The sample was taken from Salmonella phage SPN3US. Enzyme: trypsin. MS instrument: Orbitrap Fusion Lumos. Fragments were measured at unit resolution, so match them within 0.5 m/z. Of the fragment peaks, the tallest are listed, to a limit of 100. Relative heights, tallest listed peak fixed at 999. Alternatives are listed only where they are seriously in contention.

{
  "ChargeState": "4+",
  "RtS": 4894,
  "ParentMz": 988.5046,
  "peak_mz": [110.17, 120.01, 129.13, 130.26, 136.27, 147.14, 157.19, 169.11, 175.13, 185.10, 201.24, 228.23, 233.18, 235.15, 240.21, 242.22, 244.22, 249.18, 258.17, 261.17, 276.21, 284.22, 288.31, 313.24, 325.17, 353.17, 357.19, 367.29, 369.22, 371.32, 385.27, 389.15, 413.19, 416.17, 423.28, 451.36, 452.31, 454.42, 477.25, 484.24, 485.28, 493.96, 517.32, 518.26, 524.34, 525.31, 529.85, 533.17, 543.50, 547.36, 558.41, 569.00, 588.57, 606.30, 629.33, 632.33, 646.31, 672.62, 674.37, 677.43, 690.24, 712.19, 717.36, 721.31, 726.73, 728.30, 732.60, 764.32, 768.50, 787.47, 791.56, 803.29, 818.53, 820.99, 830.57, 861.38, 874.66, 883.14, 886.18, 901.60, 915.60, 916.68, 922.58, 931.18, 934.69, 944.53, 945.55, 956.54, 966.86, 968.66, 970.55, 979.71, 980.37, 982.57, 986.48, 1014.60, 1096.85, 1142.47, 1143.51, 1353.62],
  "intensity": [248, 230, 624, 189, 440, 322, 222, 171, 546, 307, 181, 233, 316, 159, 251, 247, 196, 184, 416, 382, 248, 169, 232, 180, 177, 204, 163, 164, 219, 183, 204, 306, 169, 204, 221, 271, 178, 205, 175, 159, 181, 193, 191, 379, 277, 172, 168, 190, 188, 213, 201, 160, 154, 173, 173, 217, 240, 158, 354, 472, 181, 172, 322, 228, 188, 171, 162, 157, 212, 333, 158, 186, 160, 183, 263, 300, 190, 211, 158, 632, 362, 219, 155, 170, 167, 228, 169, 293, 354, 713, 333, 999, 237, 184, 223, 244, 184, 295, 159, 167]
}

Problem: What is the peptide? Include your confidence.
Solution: KTSSLSILAIAGVEPYQEKPGEEYMNEAQLSHFKR, 99%

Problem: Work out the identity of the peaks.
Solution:
110.17	imm(H)
120.01	imm(F)
136.27	imm(Y)
157.19	y1-H2O+
175.13	y1+
451.36	b9++
493.96	y8++
517.32	b5+
543.50	b11++
674.37	y5+
717.36	b7+
787.47	y6+
830.57	b8+
861.38	y21+++
901.60	b9+
915.60	y7+
916.68	y7+ iso1
944.53	b18++
968.66	y16++
986.48	y8+
1014.60	b10+